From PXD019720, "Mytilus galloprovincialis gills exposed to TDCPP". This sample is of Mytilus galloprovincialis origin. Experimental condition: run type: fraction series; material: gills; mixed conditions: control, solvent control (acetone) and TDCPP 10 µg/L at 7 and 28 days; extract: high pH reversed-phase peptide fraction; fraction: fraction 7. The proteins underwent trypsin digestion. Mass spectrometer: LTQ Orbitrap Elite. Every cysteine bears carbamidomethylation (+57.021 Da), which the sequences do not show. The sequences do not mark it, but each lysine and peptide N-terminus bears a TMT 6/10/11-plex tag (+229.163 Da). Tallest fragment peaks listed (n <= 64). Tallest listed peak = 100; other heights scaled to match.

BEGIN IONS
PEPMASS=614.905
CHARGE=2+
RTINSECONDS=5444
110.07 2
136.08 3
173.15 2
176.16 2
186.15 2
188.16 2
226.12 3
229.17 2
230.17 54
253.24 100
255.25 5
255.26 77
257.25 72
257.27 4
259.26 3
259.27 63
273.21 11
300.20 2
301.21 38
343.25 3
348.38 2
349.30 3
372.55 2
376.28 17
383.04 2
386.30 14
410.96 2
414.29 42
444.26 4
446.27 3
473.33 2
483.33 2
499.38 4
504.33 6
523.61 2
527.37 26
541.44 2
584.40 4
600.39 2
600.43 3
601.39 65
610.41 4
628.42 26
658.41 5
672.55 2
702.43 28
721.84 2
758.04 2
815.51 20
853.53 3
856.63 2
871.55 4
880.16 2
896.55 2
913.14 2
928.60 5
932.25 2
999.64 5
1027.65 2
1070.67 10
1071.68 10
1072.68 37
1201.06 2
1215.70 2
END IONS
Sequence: AIITPQK
Estimated probability: 98%
Also possible: nothing close
Backbone bonds with an ion: 6 of 6; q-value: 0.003; Source protein: EF-hand domain-containing protein (MGAL_10B052765, A0A8B6EQ50); Residues: 115-121; Taxon: Mytilus galloprovincialis; Observed mass: 1227.795 Da
Ion assignments:
ion	m/z
whole tag	230.17
a1+	273.21
b1+	301.21
y1+	376.28
a2+	386.30
b2+	414.29
a3+	499.38
y2+	504.33
b3+	527.37
a4+	600.43
y3+	601.39
b4-H2O+	610.41
b4+	628.42
y4+	702.43
y5+	815.51
b6+	853.53
y6+	928.60